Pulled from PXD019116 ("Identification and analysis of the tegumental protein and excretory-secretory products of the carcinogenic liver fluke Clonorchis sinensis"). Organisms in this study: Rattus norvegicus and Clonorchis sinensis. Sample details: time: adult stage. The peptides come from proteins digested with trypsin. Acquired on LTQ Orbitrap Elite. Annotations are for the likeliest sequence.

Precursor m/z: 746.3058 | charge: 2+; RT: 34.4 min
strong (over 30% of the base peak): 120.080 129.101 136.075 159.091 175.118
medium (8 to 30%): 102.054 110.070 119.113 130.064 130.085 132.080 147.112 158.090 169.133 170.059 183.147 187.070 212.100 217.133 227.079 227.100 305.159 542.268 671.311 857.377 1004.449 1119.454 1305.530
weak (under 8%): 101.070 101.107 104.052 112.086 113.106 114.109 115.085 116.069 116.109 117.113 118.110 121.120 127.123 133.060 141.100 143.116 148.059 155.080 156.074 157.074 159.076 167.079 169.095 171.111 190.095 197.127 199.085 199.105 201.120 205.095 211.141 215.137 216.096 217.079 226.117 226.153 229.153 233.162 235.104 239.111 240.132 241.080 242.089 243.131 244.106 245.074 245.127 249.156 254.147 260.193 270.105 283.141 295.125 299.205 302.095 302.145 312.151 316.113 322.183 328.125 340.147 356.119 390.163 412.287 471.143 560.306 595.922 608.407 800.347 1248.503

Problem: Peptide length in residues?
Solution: Peptide length = 12 residues.

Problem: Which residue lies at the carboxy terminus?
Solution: R (arginine).

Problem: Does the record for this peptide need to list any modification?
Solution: No modifications to list.

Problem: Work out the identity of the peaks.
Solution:
102.054  immonium E
112.086  immonium R-NH3
120.080  immonium F
136.075  immonium Y
158.090  y1-NH3
159.091  immonium W
175.118  y1
244.106  b2
302.095  internal-GED
305.159  y2-NH3
316.113  internal-GEE
322.183  y2
542.268  y4
671.311  y5
800.347  y6
857.377  y7
1004.449  y8
1119.454  y9
1248.503  y10
1305.530  y11

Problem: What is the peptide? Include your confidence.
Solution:
1) WGEDFGEEGYFR (0.99)

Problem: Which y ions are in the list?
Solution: y1, y2, y4, y5, y6, y7, y8, y9, y10 and y11.